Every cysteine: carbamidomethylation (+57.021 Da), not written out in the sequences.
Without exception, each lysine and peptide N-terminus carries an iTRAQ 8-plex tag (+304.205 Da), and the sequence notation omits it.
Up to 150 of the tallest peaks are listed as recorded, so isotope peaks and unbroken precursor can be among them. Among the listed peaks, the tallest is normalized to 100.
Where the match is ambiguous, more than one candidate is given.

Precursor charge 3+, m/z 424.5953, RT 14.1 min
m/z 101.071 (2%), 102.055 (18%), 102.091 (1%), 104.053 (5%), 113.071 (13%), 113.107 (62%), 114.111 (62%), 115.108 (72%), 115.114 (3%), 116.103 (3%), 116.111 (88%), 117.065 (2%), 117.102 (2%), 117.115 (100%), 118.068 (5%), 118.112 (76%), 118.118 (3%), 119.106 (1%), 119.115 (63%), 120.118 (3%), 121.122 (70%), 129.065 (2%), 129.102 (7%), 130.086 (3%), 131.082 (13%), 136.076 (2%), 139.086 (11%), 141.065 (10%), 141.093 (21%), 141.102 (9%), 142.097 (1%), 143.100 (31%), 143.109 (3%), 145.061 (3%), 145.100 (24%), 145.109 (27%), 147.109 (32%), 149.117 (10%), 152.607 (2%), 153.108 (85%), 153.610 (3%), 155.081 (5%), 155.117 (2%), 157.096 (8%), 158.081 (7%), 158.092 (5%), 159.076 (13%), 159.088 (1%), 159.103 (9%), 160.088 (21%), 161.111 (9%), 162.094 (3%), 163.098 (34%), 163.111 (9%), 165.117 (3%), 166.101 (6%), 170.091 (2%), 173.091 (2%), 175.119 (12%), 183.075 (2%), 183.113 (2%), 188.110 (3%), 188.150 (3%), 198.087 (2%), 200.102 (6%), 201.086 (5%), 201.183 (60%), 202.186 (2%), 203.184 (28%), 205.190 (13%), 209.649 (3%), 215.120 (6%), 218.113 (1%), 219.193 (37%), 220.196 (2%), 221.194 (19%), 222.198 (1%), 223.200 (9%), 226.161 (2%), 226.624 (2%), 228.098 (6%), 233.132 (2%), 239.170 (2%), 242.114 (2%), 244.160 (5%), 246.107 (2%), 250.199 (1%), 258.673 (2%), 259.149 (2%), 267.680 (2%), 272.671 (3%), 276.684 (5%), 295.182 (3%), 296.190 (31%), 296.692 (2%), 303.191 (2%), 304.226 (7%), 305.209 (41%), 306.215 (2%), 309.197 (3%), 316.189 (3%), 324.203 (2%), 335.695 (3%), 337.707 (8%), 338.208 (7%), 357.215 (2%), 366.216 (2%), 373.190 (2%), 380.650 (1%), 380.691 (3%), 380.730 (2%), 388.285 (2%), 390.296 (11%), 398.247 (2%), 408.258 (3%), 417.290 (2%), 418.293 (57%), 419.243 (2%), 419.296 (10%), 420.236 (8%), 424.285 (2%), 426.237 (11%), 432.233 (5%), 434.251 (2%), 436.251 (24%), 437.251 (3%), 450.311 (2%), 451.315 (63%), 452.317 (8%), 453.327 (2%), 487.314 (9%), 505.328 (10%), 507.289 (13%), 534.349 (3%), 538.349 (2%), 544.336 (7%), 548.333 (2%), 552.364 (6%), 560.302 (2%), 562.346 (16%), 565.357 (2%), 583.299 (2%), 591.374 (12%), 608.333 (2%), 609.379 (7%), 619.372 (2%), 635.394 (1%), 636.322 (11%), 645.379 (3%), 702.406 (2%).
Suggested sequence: LSGTGTK (probable, 95%)
Calculated monoisotopic mass: 1270.7706 Da; Error: -5.1 ppm; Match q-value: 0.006
Peaks accounted for:
reporter ion: 113.107
reporter ion: 114.111
reporter ion: 115.108
reporter ion: 115.114
reporter ion: 116.103
reporter ion: 116.111
reporter ion: 117.102
reporter ion: 117.115
reporter ion: 118.112
reporter ion: 118.118
reporter ion: 119.106
reporter ion: 119.115
reporter ion: 120.118
reporter ion: 121.122
y(1)^2+: 226.161
int. SGT-18: 228.098
int. SGT: 246.107
y(2)-18^2+: 267.680
y(2)^2+: 276.684
y(3)-18^2+: 296.190
y(3)-18^2+ iso1: 296.692
whole tag: 305.209
whole tag iso1: 306.215
a(1): 390.296
b(1): 418.293
b(1) iso1: 419.296
y(1): 451.315
y(1) iso1: 452.317
b(2)-18: 487.314
b(2): 505.328
a(3): 534.349
b(3)-18: 544.336
y(2): 552.364
b(3): 562.346
y(3)-18: 591.374
y(3): 609.379
b(4)-18: 645.379
b(5)-18: 702.406

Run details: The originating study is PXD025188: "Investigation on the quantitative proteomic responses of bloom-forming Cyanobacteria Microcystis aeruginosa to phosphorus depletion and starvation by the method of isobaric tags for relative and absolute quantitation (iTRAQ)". Organism(s): Microcystis aeruginosa. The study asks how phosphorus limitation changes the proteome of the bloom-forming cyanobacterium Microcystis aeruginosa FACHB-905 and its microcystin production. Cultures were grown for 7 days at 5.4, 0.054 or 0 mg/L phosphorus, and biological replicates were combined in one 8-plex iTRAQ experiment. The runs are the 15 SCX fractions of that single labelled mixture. Conditions of this sample: strain: FACHB-905; material: cells; medium: BG-11 with varied phosphorus; time: 7 days; mixed conditions: phosphorus 5.4 mg/L (2 replicates), 0.054 mg/L (3 replicates), 0 mg/L (3 replicates); fraction: SCX fraction 9. Proteolytic enzyme: trypsin. The instrument in this experiment was Q Exactive HF; ions were fragmented by HCD.